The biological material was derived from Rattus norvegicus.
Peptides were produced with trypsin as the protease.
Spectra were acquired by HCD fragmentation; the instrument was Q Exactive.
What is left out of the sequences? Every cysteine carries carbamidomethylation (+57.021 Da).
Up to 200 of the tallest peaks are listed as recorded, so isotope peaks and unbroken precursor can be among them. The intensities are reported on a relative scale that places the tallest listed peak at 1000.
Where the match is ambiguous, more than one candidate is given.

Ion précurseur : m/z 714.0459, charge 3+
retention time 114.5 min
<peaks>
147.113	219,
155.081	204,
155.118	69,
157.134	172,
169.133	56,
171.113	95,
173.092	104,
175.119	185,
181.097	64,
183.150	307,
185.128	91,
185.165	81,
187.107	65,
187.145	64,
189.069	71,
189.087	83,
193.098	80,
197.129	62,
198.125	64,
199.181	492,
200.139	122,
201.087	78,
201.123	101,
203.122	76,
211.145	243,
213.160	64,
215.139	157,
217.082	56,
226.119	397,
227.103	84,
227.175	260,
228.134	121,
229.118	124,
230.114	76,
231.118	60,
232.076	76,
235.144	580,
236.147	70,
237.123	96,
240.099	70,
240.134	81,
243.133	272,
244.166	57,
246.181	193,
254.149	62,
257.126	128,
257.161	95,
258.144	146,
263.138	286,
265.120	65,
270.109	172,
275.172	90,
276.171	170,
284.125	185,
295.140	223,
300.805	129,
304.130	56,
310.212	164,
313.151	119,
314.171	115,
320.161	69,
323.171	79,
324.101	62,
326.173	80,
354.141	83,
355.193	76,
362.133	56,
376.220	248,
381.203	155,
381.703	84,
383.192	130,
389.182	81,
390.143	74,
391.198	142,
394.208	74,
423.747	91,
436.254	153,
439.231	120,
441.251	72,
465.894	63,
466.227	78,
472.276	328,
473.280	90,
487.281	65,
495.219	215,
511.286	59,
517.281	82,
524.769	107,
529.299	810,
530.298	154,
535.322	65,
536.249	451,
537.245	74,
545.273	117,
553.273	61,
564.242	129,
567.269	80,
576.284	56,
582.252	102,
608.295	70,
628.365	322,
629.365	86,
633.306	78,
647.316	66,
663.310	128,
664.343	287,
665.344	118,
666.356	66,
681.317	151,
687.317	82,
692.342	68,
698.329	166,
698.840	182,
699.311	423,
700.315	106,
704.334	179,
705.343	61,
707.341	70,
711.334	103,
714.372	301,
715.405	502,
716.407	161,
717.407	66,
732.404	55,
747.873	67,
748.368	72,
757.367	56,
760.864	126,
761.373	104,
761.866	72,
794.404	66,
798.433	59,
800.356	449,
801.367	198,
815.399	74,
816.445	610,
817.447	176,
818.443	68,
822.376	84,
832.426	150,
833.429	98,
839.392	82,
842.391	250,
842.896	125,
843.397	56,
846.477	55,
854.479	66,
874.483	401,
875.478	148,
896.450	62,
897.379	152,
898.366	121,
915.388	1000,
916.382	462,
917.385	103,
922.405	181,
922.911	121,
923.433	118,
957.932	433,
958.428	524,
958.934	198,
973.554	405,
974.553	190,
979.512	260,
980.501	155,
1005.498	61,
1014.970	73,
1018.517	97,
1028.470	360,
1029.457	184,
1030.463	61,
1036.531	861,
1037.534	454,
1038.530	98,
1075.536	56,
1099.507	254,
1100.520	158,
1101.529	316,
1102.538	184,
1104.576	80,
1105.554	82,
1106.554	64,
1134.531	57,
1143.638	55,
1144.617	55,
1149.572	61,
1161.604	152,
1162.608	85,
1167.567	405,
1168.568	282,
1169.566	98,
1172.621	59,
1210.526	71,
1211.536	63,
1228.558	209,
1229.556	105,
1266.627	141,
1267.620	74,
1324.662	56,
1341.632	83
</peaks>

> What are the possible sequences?
FKYPGAPIVMGYTSVGPEVK
Est. probability: 99%

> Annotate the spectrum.
147.113 -> y1 | 246.181 -> y2 | 472.276 -> y4 | 529.299 -> y5 | 628.365 -> y6 | 816.445 -> y8 | 979.512 -> y9 | 1036.531 -> y10 | 1167.567 -> y11 | 1266.627 -> y12 | 276.171 -> b2 | 439.231 -> b3 | 664.343 -> b6 | 381.203 -> b7(2+) | 874.483 -> b8 | 973.554 -> b9 | 487.281 -> b9(2+) | 1104.576 -> b10 | 1161.604 -> b11 | 1324.662 -> b12 | 511.286 -> y5-H2O | 798.433 -> y8-H2O | 1018.517 -> y10-H2O | 1149.572 -> y11-H2O | 794.404 -> y16-NH3(2+) | 576.284 -> b5-NH3 | 647.316 -> b6-NH3 | 747.873 -> b14-H2O(2+) | 748.368 -> b14-NH3(2+) | 226.119 -> internal PGA | 254.149 -> internal VGP | 284.125 -> internal GPE | 310.212 -> internal PIV | 323.171 -> internal PGAP | 326.173 -> internal PEV | 383.192 -> internal VGPE | 389.182 -> internal YPGA | 436.254 -> internal PGAPI | 441.251 -> internal PIVM | 535.322 -> internal PGAPIV | 381.703 -> b7(2+) iso1 | 473.280 -> y4 iso1 | 530.298 -> y5 iso1 | 629.365 -> y6 iso1 | 665.344 -> b6 iso1 | 817.447 -> y8 iso1 | 974.553 -> b9 iso1 | 1037.534 -> y10 iso1 | 1038.530 -> y10 iso2 | 1162.608 -> b11 iso1 | 1168.568 -> y11 iso1 | 1169.566 -> y11 iso2

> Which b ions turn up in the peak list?
b2, b3, b6, b7, b8, b9, b10, b11 and b12.

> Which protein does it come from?
Aldehyde oxidase 1 (Aox1, Q9Z0U5), residues 256 to 275.

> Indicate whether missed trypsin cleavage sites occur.
The missed-cleavage count is 1, with no cut after K2.

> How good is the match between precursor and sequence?
The calculated m/z is 714.0431, so the error is +3.9 ppm.